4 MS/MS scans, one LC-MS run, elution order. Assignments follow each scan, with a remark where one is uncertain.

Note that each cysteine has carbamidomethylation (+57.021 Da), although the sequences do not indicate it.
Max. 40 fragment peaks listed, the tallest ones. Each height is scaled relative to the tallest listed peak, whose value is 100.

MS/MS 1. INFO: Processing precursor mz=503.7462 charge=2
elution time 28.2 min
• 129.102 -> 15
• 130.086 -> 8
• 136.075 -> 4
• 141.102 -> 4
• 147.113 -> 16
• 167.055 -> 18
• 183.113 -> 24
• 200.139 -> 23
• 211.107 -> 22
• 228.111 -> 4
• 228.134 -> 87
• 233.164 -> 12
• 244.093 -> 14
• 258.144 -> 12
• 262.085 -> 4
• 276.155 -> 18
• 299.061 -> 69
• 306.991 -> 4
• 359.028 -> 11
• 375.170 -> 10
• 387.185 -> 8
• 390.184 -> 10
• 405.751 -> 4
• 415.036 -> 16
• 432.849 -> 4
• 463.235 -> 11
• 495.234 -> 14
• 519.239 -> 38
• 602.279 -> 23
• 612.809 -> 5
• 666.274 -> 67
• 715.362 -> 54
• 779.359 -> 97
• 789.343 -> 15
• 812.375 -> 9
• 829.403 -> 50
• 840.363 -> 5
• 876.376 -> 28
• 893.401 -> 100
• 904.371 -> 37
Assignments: 129.102 y1-H2O+; 130.086 y1-NH3+; 147.113 y1+; 200.139 a2+; 211.107 b2-NH3+; 228.134 b2+; 244.093 internal NE; 258.144 y2-H2O+; 262.085 internal M[Oxidation]N; 276.155 y2+; 375.170 internal NIM[Oxidation]; 387.185 y3-H2O+; 390.184 y6++; 495.234 p-NH3++; 519.239 y4+; 602.279 y5-CH4SO+; 666.274 y5+; 715.362 y6-CH4SO+; 779.359 y6+; 829.403 y7-CH4SO+; 876.376 y7-NH3+; 893.401 y7+
Ranking: {"INIM[Oxidation]NEEK": 0.99}
Formula: C41H71N11O16S | Intensity explained: 74%

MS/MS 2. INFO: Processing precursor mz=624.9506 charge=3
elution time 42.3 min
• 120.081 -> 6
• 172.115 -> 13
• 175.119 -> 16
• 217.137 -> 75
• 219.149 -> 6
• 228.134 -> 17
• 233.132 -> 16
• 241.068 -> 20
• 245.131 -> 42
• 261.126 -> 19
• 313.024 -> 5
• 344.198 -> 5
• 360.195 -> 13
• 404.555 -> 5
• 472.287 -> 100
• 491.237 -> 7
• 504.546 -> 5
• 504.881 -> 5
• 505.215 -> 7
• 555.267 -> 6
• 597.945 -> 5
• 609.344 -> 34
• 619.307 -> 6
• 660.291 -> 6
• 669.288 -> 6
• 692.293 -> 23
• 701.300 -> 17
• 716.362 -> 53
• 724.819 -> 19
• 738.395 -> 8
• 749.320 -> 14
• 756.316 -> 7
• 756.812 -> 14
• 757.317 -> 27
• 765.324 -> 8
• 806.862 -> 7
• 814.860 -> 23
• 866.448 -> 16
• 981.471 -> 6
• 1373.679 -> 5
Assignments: 175.119 y1+; 217.137 a2+; 228.134 y4-NH3++; 245.131 b2+; 344.198 b3+; 472.287 y4+; 491.237 y8++; 609.344 y5+; 692.293 y11-H2O++; 701.300 y11++; 738.395 y6+; 756.316 y12-H2O++; 756.812 y12-NH3++; 765.324 y12++; 814.860 y13++; 866.448 y7+; 981.471 y8+
Ranking: {"MLVQCMQ[Deamidated]DQEHPSIR": 0.65, "MLVQ[Deamidated]CMQDQEHPSIR": 0.35}
These differ only in where the modification sits.

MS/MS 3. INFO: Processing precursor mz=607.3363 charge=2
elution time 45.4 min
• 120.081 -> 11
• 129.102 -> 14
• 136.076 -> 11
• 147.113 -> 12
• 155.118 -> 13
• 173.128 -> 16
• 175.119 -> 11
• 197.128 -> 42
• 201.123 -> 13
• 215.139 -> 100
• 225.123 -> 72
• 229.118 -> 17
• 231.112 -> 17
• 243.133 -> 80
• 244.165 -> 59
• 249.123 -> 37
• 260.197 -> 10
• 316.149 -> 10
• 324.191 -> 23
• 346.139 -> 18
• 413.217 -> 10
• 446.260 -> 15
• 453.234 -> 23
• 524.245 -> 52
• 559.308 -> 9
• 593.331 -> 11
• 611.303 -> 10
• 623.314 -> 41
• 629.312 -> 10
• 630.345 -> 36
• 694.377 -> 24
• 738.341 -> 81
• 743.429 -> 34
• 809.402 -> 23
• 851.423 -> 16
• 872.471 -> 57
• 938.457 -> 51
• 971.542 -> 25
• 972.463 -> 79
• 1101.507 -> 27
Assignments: 129.102 y1-H2O+; 147.113 y1+; 173.128 internal TV-CO; 197.128 internal VP; 201.123 internal TV; 215.139 a2+; 225.123 b2-H2O+; 229.118 internal VE; 243.133 b2+; 244.165 y2+; 316.149 internal DTV; 324.191 b3-H2O+; 453.234 b4-H2O+; 559.308 y5+; 630.345 y6+; 743.429 y7+; 872.471 y8+; 971.542 y9+
Ranking: {"[Acetyl]-SLVEIADTVPK": 0.99}
Formula: C54H92N12O19 | Intensity explained: 53%

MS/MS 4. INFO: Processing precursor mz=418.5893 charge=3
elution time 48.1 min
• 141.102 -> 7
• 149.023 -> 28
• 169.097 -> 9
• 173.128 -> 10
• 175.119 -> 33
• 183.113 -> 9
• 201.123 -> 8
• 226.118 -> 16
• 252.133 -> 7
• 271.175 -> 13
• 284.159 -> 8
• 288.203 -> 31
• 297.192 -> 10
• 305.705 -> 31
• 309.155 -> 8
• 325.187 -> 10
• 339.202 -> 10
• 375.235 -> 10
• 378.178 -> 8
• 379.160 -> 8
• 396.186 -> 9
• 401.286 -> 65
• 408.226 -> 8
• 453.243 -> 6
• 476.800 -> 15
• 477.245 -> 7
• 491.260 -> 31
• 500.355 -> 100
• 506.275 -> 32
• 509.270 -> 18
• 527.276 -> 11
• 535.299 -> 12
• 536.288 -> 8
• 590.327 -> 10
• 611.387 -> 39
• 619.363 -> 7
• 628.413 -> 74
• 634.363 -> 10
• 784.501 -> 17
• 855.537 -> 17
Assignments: 141.102 internal PA-CO; 169.097 internal PA; 173.128 a2+; 175.119 y1+; 183.113 b2-H2O+; 201.123 b2+; 226.118 internal PAG; 271.175 y2-NH3+; 284.159 b3-H2O+; 288.203 y2+; 325.187 internal PAGV; 401.286 y3+; 453.243 internal PAGVQ; 476.800 y9++; 500.355 y4+; 509.270 b6-H2O+; 611.387 y5-NH3+; 628.413 y5+; 784.501 y7+; 855.537 y8+
Ranking: {"LSTPAGVQVILR": 0.99}
Formula: C56H100N16O16 | Intensity explained: 66%

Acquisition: Sample origin: Homo sapiens. The digestion used trypsin. Fragment ions were generated by HCD.